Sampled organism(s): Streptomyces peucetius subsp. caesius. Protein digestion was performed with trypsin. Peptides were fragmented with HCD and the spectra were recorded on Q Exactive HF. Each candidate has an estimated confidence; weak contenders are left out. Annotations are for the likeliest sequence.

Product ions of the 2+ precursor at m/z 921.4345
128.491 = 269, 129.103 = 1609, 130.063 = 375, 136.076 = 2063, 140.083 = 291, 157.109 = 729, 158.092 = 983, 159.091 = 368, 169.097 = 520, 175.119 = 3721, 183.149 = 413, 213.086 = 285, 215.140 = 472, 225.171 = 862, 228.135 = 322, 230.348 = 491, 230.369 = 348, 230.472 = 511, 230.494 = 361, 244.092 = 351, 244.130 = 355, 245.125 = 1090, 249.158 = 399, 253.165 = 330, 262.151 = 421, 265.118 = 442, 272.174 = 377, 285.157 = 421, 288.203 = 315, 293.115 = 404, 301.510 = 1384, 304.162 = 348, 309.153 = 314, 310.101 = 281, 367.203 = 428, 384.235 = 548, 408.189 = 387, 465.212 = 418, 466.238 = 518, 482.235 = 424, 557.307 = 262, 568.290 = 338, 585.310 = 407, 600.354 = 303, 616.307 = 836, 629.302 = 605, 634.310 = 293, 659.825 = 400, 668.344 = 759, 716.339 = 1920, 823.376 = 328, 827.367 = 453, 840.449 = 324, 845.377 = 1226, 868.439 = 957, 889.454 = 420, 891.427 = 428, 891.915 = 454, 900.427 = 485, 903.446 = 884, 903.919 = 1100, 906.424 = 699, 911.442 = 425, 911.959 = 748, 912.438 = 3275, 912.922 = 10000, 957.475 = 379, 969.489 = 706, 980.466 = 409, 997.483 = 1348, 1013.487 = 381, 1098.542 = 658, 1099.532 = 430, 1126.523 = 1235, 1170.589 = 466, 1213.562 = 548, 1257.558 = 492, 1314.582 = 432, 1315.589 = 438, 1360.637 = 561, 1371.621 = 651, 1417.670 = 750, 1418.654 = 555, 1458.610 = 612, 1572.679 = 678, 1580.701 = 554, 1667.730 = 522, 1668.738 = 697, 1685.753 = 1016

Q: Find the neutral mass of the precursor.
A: Result 1840.854 Da; calc: (m/z − 1.00728) × 2.

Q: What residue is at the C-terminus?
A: Residue: arginine (R).

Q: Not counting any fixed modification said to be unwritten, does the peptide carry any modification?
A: No.

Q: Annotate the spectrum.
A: 136.076 -> imm. Y, 157.109 -> y_1-H2O, 158.092 -> y_1-NH3, 159.091 -> imm. W, 175.119 -> y_1, 228.135 -> LN internal, 245.125 -> y_2-NH3, 253.165 -> b_2-NH3, 262.151 -> y_2, 367.203 -> b_3-NH3, 384.235 -> b_3, 408.189 -> y_3-NH3, 465.212 -> y_4-NH3, 482.235 -> y_4, 568.290 -> b_6-NH3, 585.310 -> b_6, 629.302 -> y_5, 716.339 -> y_6, 827.367 -> y_7-H2O, 840.449 -> a_8, 845.377 -> y_7, 868.439 -> b_8, 912.438 -> precursor-H2O^2, 912.922 -> precursor-NH3^2, 969.489 -> a_9, 980.466 -> b_9-NH3, 997.483 -> b_9, 1126.523 -> b_10, 1213.562 -> b_11, 1257.558 -> y_10, 1314.582 -> y_11, 1315.589 -> y_11 M+1, 1360.637 -> b_12, 1371.621 -> y_12, 1417.670 -> b_13, 1458.610 -> y_13, 1572.679 -> y_14, 1580.701 -> b_14, 1667.730 -> b_15, 1668.738 -> y_15-NH3, 1685.753 -> y_15

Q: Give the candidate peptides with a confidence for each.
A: RLNSGGPWEESFGYSR, 0.99

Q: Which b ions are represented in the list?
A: b3, b6, b8, b9, b10, b11, b12, b13, b14 and b15.

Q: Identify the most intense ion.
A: Peak at m/z 912.922, assigned precursor-NH3^2: the whole peptide after loss of ammonia.

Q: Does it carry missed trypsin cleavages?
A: The count is 1, after R1.

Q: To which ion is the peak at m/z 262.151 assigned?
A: For m/z 262.151, the assignment is y_2: the last 2 residues (SR), charge 1+.